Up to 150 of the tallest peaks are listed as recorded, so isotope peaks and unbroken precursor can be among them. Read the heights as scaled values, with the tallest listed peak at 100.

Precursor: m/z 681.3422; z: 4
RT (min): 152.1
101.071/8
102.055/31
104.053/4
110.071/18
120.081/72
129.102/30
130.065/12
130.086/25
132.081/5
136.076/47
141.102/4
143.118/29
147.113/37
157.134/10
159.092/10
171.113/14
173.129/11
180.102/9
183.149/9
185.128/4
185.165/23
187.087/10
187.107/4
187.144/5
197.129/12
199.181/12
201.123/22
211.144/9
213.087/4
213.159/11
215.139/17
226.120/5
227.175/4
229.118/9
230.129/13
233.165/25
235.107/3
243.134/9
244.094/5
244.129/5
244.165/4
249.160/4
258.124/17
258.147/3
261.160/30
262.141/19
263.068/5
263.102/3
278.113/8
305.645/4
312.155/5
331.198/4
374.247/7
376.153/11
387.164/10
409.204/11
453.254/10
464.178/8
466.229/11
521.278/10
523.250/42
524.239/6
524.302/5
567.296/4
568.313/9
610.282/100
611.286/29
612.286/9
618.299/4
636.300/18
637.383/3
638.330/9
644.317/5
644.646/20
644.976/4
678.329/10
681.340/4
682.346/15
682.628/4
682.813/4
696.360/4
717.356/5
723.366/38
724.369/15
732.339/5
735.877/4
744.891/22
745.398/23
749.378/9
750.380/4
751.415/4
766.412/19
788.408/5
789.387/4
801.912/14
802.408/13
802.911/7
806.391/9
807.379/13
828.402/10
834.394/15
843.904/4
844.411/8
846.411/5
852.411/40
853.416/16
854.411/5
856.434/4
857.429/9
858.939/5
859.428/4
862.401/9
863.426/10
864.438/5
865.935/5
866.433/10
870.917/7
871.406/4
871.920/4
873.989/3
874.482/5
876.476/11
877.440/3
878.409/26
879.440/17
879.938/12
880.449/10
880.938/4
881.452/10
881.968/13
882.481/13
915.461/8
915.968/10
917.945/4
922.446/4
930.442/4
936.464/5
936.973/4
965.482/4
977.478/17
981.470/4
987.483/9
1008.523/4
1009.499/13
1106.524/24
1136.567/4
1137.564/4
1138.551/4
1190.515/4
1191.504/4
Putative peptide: IFLM(ox)DLNEQNPRAQALEISGGFDK
Confidence: 0.99
Modified residues: oxidation on M4 | Theoretical neutral mass: 2721.3432 Da | Error: -1.3 ppm | Matched intensity: 55% | Bonds covered: 20 of 23 | From protein: Serum paraoxonase/lactonase 3 (PON3, Q15166) | Taxon: Homo sapiens
Matched peaks: 147.113 [y1 +K], 262.141 [y2 +D], 409.204 [y3 +F], 466.229 [y4 +G], 523.250 [y5 +G], 610.282 [y6 +S], 305.645 [y6(2+)], 723.366 [y7 +I], 852.411 [y8 +E], 965.482 [y9 +L], 696.360 [y13(2+)], 744.891 [y14(2+) +P], 801.912 [y15(2+) +N], 865.935 [y16(2+) +Q], 987.483 [y18(2+) +NE], 261.160 [b2 +IF], 374.247 [b3 +L], 521.278 [b4 +M(ox)], 636.300 [b5 +D], 749.378 [b6 +L], 863.426 [b7 +N], 843.904 [b14(2+)], 879.440 [b15(2+) +A], 129.102 [y1-18], 130.086 [y1-17], 244.129 [y2-18], 834.394 [y8-18], 735.877 [y14-18(2+)], 857.429 [y16-17(2+)], 618.299 [b5-18], 846.411 [b7-17], 870.917 [b15-17(2+)], 233.165 [a2], 681.340 [prec(4+)], 157.134 [int. AL-28], 173.129 [int. IS-28], 185.128 [int. AL], 201.123 [int. IS], 215.139 [int. LE-28], 229.118 [int. DL], 235.107 [int. FD-28], 243.134 [int. LE], 244.094 [int. NE], 258.147 [int. ISG], 263.068 [int. M(ox)D], 263.102 [int. FD], 376.153 [int. LM(ox)D], 453.254 [int. PRAQ], 101.071 [imm. Q], 102.055 [imm. E], 104.053 [imm. M], 120.081 [imm. F], 611.286 [y6 13C], 612.286 [y6 13C2], 724.369 [y7 13C], 745.398 [y14(2+) 13C], 750.380 [b6 13C], 802.408 [y15(2+) 13C], 802.911 [y15(2+) 13C2], 853.416 [y8 13C], 879.938 [b15(2+) 13C]

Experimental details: The sample derives from Homo sapiens. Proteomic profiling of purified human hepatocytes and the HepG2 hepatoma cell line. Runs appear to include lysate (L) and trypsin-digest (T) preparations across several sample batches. Sample details: method: Q Exactive, LC-MS/MS. The protein sample was treated with trypsin for digestion. Fragmented by HCD.